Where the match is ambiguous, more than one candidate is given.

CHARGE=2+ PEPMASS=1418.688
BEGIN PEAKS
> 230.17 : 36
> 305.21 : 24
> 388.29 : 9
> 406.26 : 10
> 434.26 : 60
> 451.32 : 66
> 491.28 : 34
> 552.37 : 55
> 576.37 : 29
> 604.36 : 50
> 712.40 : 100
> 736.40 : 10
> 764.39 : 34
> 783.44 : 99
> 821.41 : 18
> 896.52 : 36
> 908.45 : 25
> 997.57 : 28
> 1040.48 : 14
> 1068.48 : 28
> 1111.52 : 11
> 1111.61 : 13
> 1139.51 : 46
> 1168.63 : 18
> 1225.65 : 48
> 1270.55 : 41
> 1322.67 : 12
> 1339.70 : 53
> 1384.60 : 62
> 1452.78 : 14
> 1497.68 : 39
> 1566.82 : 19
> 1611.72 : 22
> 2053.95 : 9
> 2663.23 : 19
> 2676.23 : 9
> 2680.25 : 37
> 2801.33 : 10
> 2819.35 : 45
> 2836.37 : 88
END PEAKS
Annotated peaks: {"y1": 451.32, "y2": 552.37, "y3": 712.40, "y4": 783.44, "y5": 896.52, "y6": 997.57, "y7": 1111.61, "y8": 1168.63, "y9": 1225.65, "y10": 1339.70, "y11": 1452.78, "y12": 1566.82, "b1": 434.26, "b2": 491.28, "b3": 604.36, "b4": 764.39, "b5": 821.41, "b6": 908.45, "b7": 1068.48, "b8": 1139.51, "b9": 1270.55, "b10": 1384.60, "b11": 1497.68, "b12": 1611.72, "b17": 2053.95, "y10-NH3": 1322.67, "a1": 406.26, "a3": 576.37, "a4": 736.40, "a7": 1040.48, "a8": 1111.52, "precursor": 2836.37, "intact tag": 305.21}
ID: (tmtpro)-EGIC(cam)GSC(cam)AMNINGGNTLAC(cam)TK(tmtpro) (prob. 99%)
Modifications: a TMTpro tag on the N-terminus, carbamidomethylation on C4, carbamidomethylation on C7, carbamidomethylation on C19 and a TMTpro tag on K21
Molecular formula: C102[13C]14H196N30[15N]4O39S4
Calculated mass: 2835.3633 Da
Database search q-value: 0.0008

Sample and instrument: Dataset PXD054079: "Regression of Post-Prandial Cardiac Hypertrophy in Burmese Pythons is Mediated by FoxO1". Sampled organism(s): Python bivittatus. Sample details: material: heart ventricle tissue; mixed: pooled feeding timepoints (TMT multiplex). The protease used was trypsin. Instrument of acquisition: Q Exactive HF-X. Where isotope peaks gave a fragment's charge, it was converted to its singly charged m/z.